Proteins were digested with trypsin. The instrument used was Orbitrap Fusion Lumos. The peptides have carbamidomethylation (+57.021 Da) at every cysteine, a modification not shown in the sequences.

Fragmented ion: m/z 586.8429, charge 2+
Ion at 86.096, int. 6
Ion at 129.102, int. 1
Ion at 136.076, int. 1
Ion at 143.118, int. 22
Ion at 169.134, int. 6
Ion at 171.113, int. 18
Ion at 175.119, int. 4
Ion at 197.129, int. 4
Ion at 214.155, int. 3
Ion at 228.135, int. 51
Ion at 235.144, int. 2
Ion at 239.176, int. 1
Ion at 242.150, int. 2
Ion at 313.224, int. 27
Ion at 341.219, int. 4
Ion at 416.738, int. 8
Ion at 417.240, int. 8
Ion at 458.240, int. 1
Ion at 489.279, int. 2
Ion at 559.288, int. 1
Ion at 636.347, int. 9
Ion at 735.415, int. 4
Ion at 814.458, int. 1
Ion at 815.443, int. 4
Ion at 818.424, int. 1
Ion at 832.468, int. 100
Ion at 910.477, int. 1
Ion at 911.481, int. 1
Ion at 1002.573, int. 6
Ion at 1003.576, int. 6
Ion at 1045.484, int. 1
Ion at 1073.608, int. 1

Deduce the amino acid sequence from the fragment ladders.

Since the precursor at m/z 586.8429 has charge 2+, its neutral mass is 1171.671 Da.

From a start of water plus a proton (19.018), the y ions read from the C-terminal end:
y1 175.119: +156.101 = R
y 489.279: +314.160 = perhaps K + W (order unknown)
y 636.347: +147.068 = F
y 735.415: +99.068 = V
y 832.468: +97.053 = P
y 1002.573: +170.105 = perhaps A + V, or G + L/I (order unknown)
y 1073.608: +71.035 = A
From the last y ion up to MH+: 99.07 = V

Start at 1.007 (a proton) and follow the b series from the N-terminus:
b2 171.113: +170.106 = perhaps A + V, or G + L/I (order unknown)
b3 228.135: +57.022 = G
b4 341.219: +113.084 = L/I

Putting the steps together: VAGLPVF[314.160 Da]R. This is not a full sequence. Leu and Ile weigh the same, so both are written L.

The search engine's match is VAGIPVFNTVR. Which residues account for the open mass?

314.160 Da is NTV, whose residues add up to 314.159.
Its calculated mass is 1171.671 Da, and the precursor gives 1171.671.

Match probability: 99%
Matched peaks: 86.096 [L/I immonium], 143.118 [a2], 169.134 [internal PV-CO], 171.113 [b2], 175.119 [y1], 197.129 [internal PV], 228.135 [b3], 242.150 [internal AGI], 313.224 [a4], 341.219 [b4], 416.738 [y7^2], 417.240 [y7^2+i], 458.240 [internal PVFN], 489.279 [y4], 559.288 [internal PVFNT], 636.347 [y5], 735.415 [y6], 814.458 [y7-H2O], 815.443 [y7-NH3], 832.468 [y7], 1002.573 [y9], 1003.576 [y9+i], 1073.608 [y10]